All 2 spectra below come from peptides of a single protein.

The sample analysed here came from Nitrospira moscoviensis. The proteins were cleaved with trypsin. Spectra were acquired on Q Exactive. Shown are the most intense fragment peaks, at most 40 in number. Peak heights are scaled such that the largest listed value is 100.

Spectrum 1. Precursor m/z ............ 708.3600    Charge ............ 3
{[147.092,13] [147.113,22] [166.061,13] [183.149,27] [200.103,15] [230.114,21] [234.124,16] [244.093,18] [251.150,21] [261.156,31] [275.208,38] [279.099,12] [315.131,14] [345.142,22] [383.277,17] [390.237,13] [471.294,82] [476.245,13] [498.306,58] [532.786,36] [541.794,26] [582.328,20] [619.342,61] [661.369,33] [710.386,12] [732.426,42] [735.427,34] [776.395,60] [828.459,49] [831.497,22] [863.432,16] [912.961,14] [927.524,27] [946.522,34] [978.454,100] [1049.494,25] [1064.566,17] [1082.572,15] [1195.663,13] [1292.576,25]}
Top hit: RLLDYDSDAQDVITQDKK
Confidence in the match: confident, 99%
Other candidates: none in contention
Labelled peaks:
{[147.092,13][?] [147.113,22][y1] [166.061,13][?] [183.149,27][?] [200.103,15][internal-AQ] [230.114,21][internal-TQ] [234.124,16][?] [244.093,18][internal-QD] [251.150,21][?] [261.156,31][?] [275.208,38][y2] [279.099,12][internal-DY] [315.131,14][internal-DAQ] [345.142,22][internal-TQD] [383.277,17][b3] [390.237,13][y3] [471.294,82][?] [476.245,13][?] [498.306,58][b4] [532.786,36][?] [541.794,26][?] [582.328,20][?] [619.342,61][y5] [661.369,33][b5] [710.386,12][?] [732.426,42][y6] [735.427,34][?] [776.395,60][b6] [828.459,49][?] [831.497,22][y7] [863.432,16][b7] [912.961,14][?] [927.524,27][?] [946.522,34][y8] [978.454,100][b8] [1049.494,25][b9] [1064.566,17][?] [1082.572,15][?] [1195.663,13][?] [1292.576,25][b11]}
Probable co-eluting peptide: IHARSIGPYSLVTQQPLGGK [z=3] - 251.15 -> b2; 261.16 -> y3; 471.29 -> y5; 735.43 -> b7; 828.46 -> y8; 927.52 -> y9; 1082.57 -> b10; 1195.66 -> b11

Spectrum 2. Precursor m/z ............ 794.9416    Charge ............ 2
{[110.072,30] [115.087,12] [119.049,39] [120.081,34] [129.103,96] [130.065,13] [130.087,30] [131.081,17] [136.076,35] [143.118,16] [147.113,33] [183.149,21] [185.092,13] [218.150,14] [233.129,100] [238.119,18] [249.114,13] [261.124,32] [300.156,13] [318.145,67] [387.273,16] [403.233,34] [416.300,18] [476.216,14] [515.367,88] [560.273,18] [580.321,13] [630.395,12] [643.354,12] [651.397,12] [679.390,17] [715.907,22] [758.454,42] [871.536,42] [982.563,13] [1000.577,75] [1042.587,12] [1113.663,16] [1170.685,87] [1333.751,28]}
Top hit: ASPYGIEIQDVRIK
Confidence in the match: confident, 99%
Other candidates: none in contention
Labelled peaks:
{[110.072,30][?] [115.087,12][?] [119.049,39][?] [120.081,34][?] [129.103,96][y1-H2O] [130.065,13][?] [130.087,30][y1-NH3] [131.081,17][a2] [136.076,35][imm. Y] [143.118,16][?] [147.113,33][y1] [183.149,21][?] [185.092,13][internal-SP] [218.150,14][?] [233.129,100][internal-PY-CO] [238.119,18][b3-H2O] [249.114,13][?] [261.124,32][internal-PY] [300.156,13][internal-GIE] [318.145,67][internal-PYG] [387.273,16][?] [403.233,34][?] [416.300,18][y3] [476.216,14][b5] [515.367,88][y4] [560.273,18][internal-PYGIE] [580.321,13][?] [630.395,12][y5] [643.354,12][?] [651.397,12][?] [679.390,17][?] [715.907,22][y12 2+] [758.454,42][y6] [871.536,42][y7] [982.563,13][y8-H2O] [1000.577,75][y8] [1042.587,12][?] [1113.663,16][y9] [1170.685,87][y10] [1333.751,28][y11]}

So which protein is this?
Protein HflC (hflC, A0A0K2GHW4).

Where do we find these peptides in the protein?
RLLDYDSDAQDVITQDKK (67-84), ASPYGIEIQDVRIK (156-169).

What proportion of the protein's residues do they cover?
In residues: 32 of 286, or 11%.